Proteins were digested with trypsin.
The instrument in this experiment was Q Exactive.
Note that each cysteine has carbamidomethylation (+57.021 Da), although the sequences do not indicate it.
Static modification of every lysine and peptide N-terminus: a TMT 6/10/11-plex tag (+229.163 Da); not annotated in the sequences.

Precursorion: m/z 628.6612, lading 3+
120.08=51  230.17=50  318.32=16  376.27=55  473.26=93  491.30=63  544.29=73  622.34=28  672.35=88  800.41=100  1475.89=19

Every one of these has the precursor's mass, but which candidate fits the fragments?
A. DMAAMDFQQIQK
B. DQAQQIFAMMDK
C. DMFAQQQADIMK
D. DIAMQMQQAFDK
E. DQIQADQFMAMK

The answer is DQAQQIFAMMDK, option B. In terms of matched b and y ions, the counts are 1 for A, 7 for B, 1 for C, 2 for D and 2 for E.

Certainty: very high
Fragment annotation: y1 376.27, y2 491.30, y3 622.34, b2 473.26, b3 544.29, b4 672.35, b5 800.41, imm F 120.08, tag ion 230.17